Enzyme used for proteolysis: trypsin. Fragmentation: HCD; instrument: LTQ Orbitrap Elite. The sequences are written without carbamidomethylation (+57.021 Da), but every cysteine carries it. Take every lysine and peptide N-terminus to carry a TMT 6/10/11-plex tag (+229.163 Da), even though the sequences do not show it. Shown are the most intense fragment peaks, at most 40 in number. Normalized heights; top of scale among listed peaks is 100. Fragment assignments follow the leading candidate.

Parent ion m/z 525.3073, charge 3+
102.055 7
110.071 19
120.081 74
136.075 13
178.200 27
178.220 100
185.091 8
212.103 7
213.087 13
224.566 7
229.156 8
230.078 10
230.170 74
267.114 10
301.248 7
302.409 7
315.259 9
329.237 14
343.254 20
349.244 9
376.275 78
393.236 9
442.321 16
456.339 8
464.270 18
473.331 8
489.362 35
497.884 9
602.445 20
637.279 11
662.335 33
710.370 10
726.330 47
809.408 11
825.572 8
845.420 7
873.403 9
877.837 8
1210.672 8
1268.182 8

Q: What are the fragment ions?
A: 376.275 [y1] | 489.362 [y2] | 602.445 [y3] | 393.236 [b1] | 464.270 [b2] | 726.330 [b4] | 873.403 [b5] | 662.335 [b4-CH4SO] | 809.408 [b5-CH4SO] | 120.081 [Imm-F] | 136.075 [Imm-Y] | 230.170 [cleaved tag]

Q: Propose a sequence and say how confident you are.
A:
1. YAM[Oxidation]DFVLIK, near certain

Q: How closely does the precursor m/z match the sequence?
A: The calculated m/z equals 525.3070; accordingly, the error equals +0.6 ppm.

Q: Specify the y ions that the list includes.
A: y1, y2 and y3.